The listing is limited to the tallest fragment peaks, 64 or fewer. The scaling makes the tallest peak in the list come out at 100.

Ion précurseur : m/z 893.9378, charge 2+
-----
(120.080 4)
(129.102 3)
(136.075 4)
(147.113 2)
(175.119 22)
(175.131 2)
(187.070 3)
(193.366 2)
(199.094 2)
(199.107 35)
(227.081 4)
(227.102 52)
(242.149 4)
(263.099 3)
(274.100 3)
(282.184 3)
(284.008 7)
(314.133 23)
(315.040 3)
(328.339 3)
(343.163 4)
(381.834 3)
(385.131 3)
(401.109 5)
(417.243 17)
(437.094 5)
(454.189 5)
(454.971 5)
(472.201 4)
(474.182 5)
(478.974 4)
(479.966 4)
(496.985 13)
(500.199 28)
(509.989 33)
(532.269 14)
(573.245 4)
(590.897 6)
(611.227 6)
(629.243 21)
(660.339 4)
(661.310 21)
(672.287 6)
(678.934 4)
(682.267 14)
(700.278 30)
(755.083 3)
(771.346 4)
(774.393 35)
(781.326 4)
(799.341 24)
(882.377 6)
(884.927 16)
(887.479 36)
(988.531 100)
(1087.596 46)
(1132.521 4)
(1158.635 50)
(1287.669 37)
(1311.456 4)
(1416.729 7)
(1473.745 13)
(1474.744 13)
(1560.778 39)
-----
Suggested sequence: PESGEEAVTLLEDLER, 70% or PESGEEAVTILEDLER, 30%
The sequence fits with Ile and with Leu.
Fragment assignments (best match): y1 175.119 | y3 417.243 | y4 532.269 | y5 661.310 | y6 774.393 | y7 887.479 | y8 988.531 | y9 1087.596 | y10 1158.635 | y11 1287.669 | y12 1416.729 | y13 1473.745 | y14 1560.778 | b2 227.102 | b3 314.133 | b5 500.199 | b6 629.243 | b7 700.278 | b8 799.341 | b6-H2O 611.227 | b7-H2O 682.267 | b8-H2O 781.326 | b9-H2O 882.377 | a2 199.107 | a5 472.201 | a8 771.346 | parent-H2O(2+) 884.927 | internal GE 187.070 | y13 M+1 1474.744

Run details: The sample was obtained from Homo sapiens. Fragmentation = HCD.